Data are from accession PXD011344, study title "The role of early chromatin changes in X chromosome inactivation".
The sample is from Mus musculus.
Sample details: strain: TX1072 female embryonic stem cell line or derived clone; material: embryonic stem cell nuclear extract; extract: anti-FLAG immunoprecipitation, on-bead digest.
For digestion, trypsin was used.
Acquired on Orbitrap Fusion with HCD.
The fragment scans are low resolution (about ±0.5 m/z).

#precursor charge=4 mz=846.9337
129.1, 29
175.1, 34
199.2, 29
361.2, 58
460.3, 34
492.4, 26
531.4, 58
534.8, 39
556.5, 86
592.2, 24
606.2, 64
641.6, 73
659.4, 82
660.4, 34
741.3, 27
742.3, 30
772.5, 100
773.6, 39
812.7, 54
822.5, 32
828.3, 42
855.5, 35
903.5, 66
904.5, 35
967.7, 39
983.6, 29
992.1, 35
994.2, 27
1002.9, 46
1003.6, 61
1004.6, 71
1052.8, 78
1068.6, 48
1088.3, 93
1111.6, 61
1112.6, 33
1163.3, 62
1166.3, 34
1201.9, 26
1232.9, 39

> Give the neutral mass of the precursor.
Neutral mass = 4 × (m/z − 1.00728) = 3383.706 Da.

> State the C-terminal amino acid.
Arginine, written R.

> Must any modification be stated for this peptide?
Nope.

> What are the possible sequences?
LLEKEEIQAGVAVANEKGDEEQTMLQAVWR [firm, 99%]

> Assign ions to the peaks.
* 175.1 = y1
* 361.2 = y2
* 460.3 = y3
* 531.4 = y4
* 659.4 = y5
* 772.5 = y6
* 903.5 = y7
* 1004.6 = y8
* 967.7 = y16 2+
* 1002.9 = y17 2+
* 1052.8 = y18 2+
* 1088.3 = y19 2+
* 1166.3 = y21 2+
* 1201.9 = y22 2+
* 742.3 = b6
* 855.5 = b7
* 983.6 = b8
* 492.4 = b8 2+
* 1111.6 = b10
* 556.5 = b10 2+
* 641.6 = b12 2+
* 828.3 = b23 3+
* 994.2 = y17-H2O 2+
* 199.2 = a2
* 660.4 = y5 isotope
* 773.6 = y6 isotope
* 904.5 = y7 isotope
* 1112.6 = b10 isotope

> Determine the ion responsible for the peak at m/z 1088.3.
You are looking at y19 2+ at m/z 1088.3, which corresponds to the last 19 residues (AVANEKGDEEQTMLQAVWR), charge 2+.

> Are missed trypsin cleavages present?
It contains 2, located after K4 and K17.

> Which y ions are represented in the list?
y1, y2, y3, y4, y5, y6, y7, y8, y16, y17, y18, y19, y21 and y22.